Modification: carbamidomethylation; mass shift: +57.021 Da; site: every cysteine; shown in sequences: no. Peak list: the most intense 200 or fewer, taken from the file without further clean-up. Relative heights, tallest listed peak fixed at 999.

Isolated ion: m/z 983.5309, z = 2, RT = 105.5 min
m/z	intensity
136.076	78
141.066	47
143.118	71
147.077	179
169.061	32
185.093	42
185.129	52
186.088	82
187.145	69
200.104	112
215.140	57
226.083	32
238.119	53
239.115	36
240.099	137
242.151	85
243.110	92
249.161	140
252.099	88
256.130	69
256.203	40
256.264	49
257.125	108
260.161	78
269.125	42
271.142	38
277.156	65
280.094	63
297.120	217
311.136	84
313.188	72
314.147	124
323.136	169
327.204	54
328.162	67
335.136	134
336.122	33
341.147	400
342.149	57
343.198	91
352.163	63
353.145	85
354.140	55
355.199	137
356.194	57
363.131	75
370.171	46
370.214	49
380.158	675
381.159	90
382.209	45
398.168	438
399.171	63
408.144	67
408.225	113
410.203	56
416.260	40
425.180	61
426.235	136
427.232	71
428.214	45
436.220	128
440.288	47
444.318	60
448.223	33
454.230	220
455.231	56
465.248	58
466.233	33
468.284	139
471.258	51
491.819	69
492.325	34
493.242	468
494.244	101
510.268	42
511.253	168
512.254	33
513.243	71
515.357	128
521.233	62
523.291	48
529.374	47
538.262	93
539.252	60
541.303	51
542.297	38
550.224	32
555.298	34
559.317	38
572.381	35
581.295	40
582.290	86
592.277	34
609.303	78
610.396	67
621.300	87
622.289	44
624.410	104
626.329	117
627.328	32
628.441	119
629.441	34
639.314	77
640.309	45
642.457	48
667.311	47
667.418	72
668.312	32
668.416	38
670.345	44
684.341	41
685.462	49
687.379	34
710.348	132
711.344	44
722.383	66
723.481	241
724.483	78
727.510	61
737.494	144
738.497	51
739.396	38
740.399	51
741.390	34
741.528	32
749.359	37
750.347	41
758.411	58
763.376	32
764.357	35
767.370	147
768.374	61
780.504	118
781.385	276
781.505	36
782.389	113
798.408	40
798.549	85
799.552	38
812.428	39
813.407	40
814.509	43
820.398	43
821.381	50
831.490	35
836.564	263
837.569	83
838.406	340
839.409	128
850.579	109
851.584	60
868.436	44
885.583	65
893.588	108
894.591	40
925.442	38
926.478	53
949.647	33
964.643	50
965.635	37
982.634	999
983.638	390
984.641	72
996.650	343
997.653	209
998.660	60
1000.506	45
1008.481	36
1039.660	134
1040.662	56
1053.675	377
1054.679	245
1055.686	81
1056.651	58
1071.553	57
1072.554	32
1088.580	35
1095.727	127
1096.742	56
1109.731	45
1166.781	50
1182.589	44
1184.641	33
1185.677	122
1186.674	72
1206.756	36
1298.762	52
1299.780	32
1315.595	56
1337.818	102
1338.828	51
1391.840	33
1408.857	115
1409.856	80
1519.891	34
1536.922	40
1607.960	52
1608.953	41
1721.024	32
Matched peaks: 136.076 is imm Y, 249.161 is a2, 277.156 is b2, 444.318 is y4, 521.233 is b4, 685.462 is y6, 763.376 is b6-H2O, 781.385 is b6, 782.389 is b6 M+1, 814.509 is y7, 1056.651 is y9, 1185.677 is y10, 1186.674 is y10 M+1, 1298.762 is y11
Interpretation: LYEDFIEEIEQIALLK [very likely]
Theoretical neutral mass: 1965.0347 Da; Matched intensity: 7%; Bonds covered: 8 of 15; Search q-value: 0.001; Precursor neutral mass: 1965.047 Da; Order not fixed by the main ion series: L1-Y2, E3-D4, E8-I9, Q11-I12, A13-K16

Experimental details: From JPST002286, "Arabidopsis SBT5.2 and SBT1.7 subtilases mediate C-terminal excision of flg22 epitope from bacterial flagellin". Recorded for this sample: organism: Arabidopsis thaliana; strain: Columbia; material: submerged culture medium; genotype: wild type; medium: B5 liquid medium with 1% sucrose; extract: Lys-C/trypsin digest. Digestion protease: trypsin. The instrument was Q Exactive, and the fragmentation method was HCD.